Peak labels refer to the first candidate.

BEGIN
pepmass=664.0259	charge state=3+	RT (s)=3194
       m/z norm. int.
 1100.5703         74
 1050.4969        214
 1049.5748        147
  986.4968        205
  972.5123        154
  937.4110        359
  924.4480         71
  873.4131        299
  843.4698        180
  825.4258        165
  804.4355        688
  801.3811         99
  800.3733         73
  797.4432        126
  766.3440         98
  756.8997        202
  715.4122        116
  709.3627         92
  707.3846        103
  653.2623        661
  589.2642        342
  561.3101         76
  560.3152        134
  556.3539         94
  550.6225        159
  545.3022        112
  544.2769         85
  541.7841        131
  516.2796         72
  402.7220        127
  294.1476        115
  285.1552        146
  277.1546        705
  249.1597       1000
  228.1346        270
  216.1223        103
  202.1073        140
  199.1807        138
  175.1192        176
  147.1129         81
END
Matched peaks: y1 at 175.1192; y6 at 560.3152; y7 at 707.3846; y8 at 804.4355; y8++ at 402.7220; y16++ at 756.8997; y17++ at 825.4258; y17+++ at 550.6225; b2 at 228.1346; b11 at 1049.5748
Ranking:
1. LNIHGGSLSLGHPFGATGVR, probability 0.90
PTMs: none | Calculated mass: 1989.0544 Da | Bonds covered: 8 of 19 | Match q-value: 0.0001 | Protein's organism: Ectocarpus siliculosus | Neutral mass: 1989.056 Da | Order not fixed by the main ion series: L1-N2, G5-G11, G15-V19
Further peaks fit a co-eluting peptide: LYIGNLPM(ox)DM(ox)K (2+, m/z 663.83): y1 at 147.1129; b2 at 277.1546; y2 at 294.1476; y5 at 653.2623; y6 at 766.3440; y8 at 937.4110; y9 at 1050.4969

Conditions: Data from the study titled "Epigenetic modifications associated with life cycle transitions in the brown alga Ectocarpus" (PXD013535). The sample was obtained from Ectocarpus siliculosus. Conditions of this sample: strain: Ec32; material: histones from isolated nuclei; extract: acid-extracted histones, SDS-PAGE gel band, protease digest. Enzyme used for proteolysis: trypsin. Acquired on Q Exactive HF-X with HCD.